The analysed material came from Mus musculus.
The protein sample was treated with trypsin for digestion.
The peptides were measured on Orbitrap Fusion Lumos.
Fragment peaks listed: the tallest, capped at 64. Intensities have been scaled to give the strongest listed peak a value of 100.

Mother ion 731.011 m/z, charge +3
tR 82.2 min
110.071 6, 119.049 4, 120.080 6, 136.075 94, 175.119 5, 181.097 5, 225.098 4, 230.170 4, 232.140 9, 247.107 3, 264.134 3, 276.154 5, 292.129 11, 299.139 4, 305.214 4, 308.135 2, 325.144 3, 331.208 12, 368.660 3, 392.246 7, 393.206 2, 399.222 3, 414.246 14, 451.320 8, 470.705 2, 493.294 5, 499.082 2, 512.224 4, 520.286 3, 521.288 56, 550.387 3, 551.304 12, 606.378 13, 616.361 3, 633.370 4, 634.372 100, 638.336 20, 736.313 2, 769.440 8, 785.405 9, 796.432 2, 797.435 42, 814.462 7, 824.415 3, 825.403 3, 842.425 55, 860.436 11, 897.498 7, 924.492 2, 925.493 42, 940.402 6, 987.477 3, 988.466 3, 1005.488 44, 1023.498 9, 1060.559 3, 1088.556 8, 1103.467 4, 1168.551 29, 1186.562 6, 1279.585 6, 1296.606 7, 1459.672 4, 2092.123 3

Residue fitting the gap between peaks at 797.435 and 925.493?
A gap of 128.058 fits glutamine (Q), residue mass 128.059.

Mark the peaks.
110.071 [imm. H] | 120.080 [imm. F] | 136.075 [imm. Y] | 175.119 [y_1] | 225.098 [int(SH)] | 232.140 [y_2] | 264.134 [int(YQ-CO)] | 276.154 [y_5-H3PO4++] | 292.129 [int(YQ)] | 305.214 [tag ion] | 325.144 [y_5++] | 331.208 [y_3] | 368.660 [y_6++] | 392.246 [b_1] | 393.206 [y_7-H3PO4++] | 414.246 [y_4-H3PO4] | 470.705 [y_8++] | 493.294 [a_2] | 512.224 [y_4] | 521.288 [b_2] | 551.304 [y_5-H3PO4] | 606.378 [a_3] | 616.361 [b_3-H2O] | 634.372 [b_3] | 638.336 [y_6-H3PO4] | 736.313 [y_6] | 769.440 [a_4] | 785.405 [y_7-H3PO4] | 797.435 [b_4] | 842.425 [y_8-H3PO4] | 897.498 [a_5] | 925.493 [b_5] | 940.402 [y_8] | 1005.488 [y_9-H3PO4] | 1060.559 [a_6] | 1088.556 [b_6] | 1103.467 [y_9] | 1168.551 [y_10-H3PO4] | 1296.606 [y_11-H3PO4] | 1459.672 [y_12-H3PO4]

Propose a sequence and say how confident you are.
(+304.21)-SEIYQYYGFSHT(+79.97)VGR (prob. 99%)

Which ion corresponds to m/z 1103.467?
The peak at m/z 1103.467 belongs to y_9, i.e. the last 9 residues (YGFSHTVGR), charge 1+.